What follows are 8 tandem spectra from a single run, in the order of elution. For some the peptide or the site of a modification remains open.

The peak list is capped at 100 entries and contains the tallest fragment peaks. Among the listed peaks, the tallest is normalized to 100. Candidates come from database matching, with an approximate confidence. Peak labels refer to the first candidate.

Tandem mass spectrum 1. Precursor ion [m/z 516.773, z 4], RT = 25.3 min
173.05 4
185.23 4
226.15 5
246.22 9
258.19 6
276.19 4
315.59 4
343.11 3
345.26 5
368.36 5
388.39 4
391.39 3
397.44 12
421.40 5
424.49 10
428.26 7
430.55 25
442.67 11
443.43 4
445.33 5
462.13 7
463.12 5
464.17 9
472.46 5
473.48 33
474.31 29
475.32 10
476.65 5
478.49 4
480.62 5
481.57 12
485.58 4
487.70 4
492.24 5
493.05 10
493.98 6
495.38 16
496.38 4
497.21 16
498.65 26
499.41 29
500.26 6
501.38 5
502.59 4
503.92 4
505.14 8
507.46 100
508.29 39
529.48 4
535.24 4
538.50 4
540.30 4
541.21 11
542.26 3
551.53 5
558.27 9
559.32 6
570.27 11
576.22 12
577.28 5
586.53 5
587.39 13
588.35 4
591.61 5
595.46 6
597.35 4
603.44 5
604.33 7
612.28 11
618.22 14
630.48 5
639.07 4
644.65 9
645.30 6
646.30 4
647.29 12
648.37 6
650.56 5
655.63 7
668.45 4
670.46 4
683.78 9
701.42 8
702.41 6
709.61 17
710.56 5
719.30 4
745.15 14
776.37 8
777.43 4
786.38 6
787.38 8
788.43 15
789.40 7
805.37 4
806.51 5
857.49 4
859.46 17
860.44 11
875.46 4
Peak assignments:
ion	m/z
y2	276.19
b11+++	397.44
b12+++	430.55
y4	462.13
b13+++	473.48
y9++	481.57
b9++	495.38
b14+++	497.21
y5-H2O	558.27
b5	570.27
y5	576.22
y5 iso1	577.28
y17+++	618.22
y6	647.29
y6 iso1	648.37
b13++	709.61
b14++	745.15
y7	776.37
y7 iso1	777.43
y8	875.46
Leading candidate: VINKN(+0.98)GKPHISVEANGEEK (probable); or VIN(+0.98)KNGKPHISVEANGEEK (outside chance)
These differ only in where the modification sits.
PTMs: deamidation on N5 | Backbone bonds with an ion: 10 of 18 | Source protein: Endoplasmic reticulum chaperone BIP (CGI_10015492, K1QIR8)

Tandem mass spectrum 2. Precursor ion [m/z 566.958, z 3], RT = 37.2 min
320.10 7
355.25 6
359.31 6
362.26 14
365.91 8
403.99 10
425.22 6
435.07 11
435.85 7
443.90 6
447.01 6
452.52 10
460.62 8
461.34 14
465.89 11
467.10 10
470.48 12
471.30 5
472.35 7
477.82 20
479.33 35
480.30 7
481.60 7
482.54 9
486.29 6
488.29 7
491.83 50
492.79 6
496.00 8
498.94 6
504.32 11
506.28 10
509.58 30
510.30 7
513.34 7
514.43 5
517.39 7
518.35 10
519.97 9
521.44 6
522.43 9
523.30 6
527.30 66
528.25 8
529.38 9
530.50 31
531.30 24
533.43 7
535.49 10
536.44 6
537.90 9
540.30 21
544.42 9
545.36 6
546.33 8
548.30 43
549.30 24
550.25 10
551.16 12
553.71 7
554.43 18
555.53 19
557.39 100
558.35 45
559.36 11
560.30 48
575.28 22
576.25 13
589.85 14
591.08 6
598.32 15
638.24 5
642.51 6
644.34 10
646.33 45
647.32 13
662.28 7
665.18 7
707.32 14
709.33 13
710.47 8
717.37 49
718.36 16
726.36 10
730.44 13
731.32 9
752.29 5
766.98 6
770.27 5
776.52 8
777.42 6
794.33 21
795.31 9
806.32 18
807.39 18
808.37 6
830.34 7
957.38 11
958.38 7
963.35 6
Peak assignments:
ion	m/z
y4-H2O	486.29
b8++	491.83
y9++	496.00
y4	504.32
b9++	527.30
b4	551.16
y5	575.28
b11++	598.32
b5	638.24
y6	646.33
y6 iso1	647.32
b6	709.33
y7	717.37
y7 iso1	718.36
b13++	726.36
y8	830.34
Leading candidate: (+57.02)-KDHISAC(+57.02)IAAAQQTK (favoured)

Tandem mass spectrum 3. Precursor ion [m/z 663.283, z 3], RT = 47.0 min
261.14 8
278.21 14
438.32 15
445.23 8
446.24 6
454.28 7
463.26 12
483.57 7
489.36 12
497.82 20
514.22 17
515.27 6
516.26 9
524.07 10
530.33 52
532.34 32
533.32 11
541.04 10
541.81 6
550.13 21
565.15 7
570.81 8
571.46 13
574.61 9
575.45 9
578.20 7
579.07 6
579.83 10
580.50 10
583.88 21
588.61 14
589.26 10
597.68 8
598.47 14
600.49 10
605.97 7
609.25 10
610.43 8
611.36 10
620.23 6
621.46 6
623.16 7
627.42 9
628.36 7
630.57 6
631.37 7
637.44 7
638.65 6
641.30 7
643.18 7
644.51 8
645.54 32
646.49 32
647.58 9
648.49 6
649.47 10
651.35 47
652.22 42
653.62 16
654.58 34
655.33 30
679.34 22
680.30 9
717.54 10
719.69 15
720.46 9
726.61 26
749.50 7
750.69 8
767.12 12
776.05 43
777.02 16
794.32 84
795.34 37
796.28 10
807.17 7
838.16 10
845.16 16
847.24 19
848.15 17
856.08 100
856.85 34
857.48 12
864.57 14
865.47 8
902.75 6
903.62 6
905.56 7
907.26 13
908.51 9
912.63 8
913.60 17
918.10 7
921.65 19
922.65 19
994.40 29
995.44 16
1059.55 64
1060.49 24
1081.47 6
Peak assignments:
ion	m/z
y2	261.14
y7++	454.28
y8++ or b8++	497.82
b9-H2O++	532.34
y4	550.13
y5	679.34
y5 iso1	680.30
y12++	726.61
y13++	776.05
y6 or b6	794.32
y14++	856.08
b14++	864.57
y7	907.26
b15++	921.65
y8 or b8	994.40
b9	1081.47
Leading candidate: YNC(+57.02)VEKAESIDEC(+57.02)D(+14.02)NK (probable)
PTMs: carbamidomethylation on C3, carbamidomethylation on C13 and methylation on D14 | Backbone bonds with an ion: 8 of 15

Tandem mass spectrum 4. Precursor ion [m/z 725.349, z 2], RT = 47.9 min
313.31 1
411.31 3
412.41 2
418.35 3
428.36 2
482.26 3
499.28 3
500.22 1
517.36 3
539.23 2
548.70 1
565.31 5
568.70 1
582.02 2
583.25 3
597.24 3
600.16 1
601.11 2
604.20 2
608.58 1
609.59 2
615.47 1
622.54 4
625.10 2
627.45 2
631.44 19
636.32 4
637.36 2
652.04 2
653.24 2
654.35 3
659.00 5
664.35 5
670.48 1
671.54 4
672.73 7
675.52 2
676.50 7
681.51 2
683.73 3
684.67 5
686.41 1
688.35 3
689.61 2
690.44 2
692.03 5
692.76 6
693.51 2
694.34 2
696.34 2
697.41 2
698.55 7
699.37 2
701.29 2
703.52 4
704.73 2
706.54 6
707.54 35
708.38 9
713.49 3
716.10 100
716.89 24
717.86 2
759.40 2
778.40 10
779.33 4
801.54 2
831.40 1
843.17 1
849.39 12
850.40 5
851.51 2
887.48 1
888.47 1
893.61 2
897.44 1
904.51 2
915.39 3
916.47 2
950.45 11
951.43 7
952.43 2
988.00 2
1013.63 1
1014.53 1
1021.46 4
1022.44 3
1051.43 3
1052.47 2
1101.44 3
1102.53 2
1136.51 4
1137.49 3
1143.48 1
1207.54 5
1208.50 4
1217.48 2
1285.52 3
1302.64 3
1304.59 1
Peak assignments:
ion	m/z
b4-NH3	411.31
y4	418.35
b5-NH3	482.26
y5	517.36
b6-NH3	583.25
b7-NH3	654.35
y6	664.35
prec-H2O++	716.10
y7	778.40
y7 iso1	779.33
y8	849.39
y8 iso1	850.40
b9-NH3	915.39
b9-NH3 iso1	916.47
y9	950.45
y9 iso1	951.43
y10	1021.46
y10 iso1	1022.44
y11	1136.51
y11 iso1	1137.49
y12	1207.54
y12 iso1	1208.50
b13-NH3	1285.52
Leading candidate: QLADATANM(+15.99)VEAAK selected as M+1 (favoured); or Q(+0.98)LADATANM(+15.99)VEAAK (outside chance); or QLADATAN(+0.98)M(+15.99)VEAAK (outside chance)

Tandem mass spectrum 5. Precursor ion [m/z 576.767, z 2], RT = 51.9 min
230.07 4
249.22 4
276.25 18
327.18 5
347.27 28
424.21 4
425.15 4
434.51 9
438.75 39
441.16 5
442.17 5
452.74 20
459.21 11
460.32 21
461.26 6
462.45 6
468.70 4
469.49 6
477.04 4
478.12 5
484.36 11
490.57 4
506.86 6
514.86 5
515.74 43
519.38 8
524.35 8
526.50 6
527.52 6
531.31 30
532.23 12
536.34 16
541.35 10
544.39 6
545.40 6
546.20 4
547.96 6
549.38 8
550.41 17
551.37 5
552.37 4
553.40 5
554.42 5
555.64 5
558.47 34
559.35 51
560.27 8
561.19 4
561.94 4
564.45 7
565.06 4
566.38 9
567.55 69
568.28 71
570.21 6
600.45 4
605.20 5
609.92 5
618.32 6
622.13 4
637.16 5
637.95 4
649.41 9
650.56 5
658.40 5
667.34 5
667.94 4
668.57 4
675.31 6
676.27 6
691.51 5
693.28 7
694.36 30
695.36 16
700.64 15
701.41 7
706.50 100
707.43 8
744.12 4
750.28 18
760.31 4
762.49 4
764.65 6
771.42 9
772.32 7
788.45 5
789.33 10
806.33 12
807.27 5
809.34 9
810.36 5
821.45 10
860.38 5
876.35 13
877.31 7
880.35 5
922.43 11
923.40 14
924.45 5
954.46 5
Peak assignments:
ion	m/z
b2	230.07
y2	276.25
b3-NH3	327.18
y3	347.27
b4-H2O	441.16
b4-NH3	442.17
b4	459.21
y4	460.32
y4 iso1	461.26
y5	531.31
y5 iso1	532.23
prec-H2O++	567.55
b5-NH3	605.20
b5	622.13
b6-H2O	675.31
b6	693.28
y6	694.36
y6 iso1	695.36
b7-NH3	789.33
b7	806.33
b7 iso1	807.27
y7	809.34
y7 iso1	810.36
b8-NH3	860.38
y8	923.40
y8 iso1	924.45
Leading candidate: NN(+0.98)NDYALATR (uncertain); or N(+0.98)NNDYALATR (uncertain)
These differ only in where the modification sits.

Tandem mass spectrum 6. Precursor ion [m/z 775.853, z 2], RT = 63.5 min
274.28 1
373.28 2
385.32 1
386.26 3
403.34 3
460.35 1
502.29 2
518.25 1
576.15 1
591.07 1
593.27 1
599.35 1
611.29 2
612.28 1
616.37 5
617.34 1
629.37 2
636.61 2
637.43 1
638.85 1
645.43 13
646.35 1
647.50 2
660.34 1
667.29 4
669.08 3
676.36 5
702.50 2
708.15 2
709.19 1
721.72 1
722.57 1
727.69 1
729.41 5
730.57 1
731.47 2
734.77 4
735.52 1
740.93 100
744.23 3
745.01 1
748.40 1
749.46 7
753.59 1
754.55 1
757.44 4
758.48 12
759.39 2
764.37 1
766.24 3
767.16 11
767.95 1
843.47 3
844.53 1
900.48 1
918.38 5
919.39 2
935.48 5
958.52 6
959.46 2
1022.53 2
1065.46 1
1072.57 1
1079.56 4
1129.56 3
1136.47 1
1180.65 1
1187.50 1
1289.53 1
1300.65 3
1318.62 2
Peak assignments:
ion	m/z
y3	373.28
y5	616.37
y5 iso1	617.34
y11++	645.43
y12++	702.50
b6	708.15
b6 iso1	709.19
y6	729.41
y6 iso1	730.57
prec-H2O++	767.16
y7	843.47
y7 iso1	844.53
b8-NH3	918.38
b8-NH3 iso1	919.39
b8	935.48
y8	958.52
y8 iso1	959.46
y10	1129.56
Leading candidate: FNC(+57.02)GNN(+0.98)NINEVVR (probable); or FNC(+57.02)GNNN(+0.98)INEVVR (outside chance)
These differ only in where the modification sits.
PTMs: carbamidomethylation on C3 and deamidation on N6 | Backbone bonds with an ion: 8 of 12 | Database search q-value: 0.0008

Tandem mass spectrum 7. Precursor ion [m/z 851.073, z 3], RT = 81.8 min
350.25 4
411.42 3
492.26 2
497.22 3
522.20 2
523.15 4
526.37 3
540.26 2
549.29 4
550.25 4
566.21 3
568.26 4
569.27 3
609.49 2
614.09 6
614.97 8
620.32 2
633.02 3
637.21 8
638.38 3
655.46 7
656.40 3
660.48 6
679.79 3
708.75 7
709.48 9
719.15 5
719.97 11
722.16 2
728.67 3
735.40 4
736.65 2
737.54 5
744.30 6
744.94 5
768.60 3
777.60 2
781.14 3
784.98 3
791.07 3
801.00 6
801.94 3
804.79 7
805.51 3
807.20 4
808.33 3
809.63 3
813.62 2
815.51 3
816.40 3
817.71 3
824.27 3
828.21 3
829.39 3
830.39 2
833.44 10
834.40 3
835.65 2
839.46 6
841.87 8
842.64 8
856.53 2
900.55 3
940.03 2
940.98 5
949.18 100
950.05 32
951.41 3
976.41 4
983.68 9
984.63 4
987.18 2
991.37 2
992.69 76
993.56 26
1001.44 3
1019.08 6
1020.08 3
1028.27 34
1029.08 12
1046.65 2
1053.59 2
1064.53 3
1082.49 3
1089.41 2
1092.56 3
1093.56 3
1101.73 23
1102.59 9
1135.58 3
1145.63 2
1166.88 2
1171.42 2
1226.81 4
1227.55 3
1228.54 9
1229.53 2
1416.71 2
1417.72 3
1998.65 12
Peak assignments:
ion	m/z
b3	350.25
y3	411.42
b4	497.22
y4	526.37
b5	568.26
b6-H2O	637.21
b6-H2O iso1	638.38
b6	655.46
b6 iso1	656.40
y12++	660.48
b15++	784.98
y15++	801.00
b16++	833.44
y17++	900.55
y18++	949.18
b9	951.41
y19-H2O++ or y9	983.68
y19++	992.69
y20++	1028.27
b10	1064.53
y10-H2O	1093.56
y21++	1101.73
b11	1135.58
y13	1416.71
Leading candidate: YGEFASPAQLAPHAQPSSSVN(+0.98)TYK (probable)
PTMs: deamidation on N21 | Backbone bonds with an ion: 13 of 23 | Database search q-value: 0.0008

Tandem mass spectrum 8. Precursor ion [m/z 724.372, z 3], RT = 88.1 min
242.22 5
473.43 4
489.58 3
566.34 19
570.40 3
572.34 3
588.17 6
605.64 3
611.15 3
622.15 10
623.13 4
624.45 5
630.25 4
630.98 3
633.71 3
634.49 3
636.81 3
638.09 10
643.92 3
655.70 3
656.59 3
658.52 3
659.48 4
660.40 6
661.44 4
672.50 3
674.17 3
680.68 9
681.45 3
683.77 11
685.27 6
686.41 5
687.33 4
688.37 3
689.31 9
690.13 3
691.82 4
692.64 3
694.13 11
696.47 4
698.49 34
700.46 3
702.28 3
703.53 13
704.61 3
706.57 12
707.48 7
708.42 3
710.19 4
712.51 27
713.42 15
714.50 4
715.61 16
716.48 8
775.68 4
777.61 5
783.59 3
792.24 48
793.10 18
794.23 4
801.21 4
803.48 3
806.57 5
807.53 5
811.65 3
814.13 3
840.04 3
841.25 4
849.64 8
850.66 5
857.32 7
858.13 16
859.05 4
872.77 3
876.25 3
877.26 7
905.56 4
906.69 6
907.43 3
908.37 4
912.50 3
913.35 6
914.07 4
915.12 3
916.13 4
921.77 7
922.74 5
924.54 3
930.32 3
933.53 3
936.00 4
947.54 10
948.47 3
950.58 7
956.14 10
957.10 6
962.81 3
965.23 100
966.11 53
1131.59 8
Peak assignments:
ion	m/z
b2	242.22
y4	473.43
y11++	622.15
y6	659.48
y18-H2O+++ or y18-NH3+++	680.68
b6	685.27
y14++ or b14++	792.24
y7	806.57
b15++	849.64
y8	905.56
y17-H2O++	956.14
y17++	965.23
Leading candidate: LQSQMPQDSHIVFADVVQK selected as M+1 (probable)
PTMs: none | Backbone bonds with an ion: 7 of 18 | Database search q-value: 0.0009

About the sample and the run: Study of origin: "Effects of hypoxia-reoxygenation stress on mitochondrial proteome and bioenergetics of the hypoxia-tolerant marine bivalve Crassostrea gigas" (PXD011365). Organism(s): Magallana gigas. Recorded for this sample: material: gill mitochondria; extract: phosphoprotein-enriched mitochondrial proteins. The enzyme used for digestion was trypsin. The method of fragmentation was CID. The fragment scans are low resolution (about ±0.5 m/z).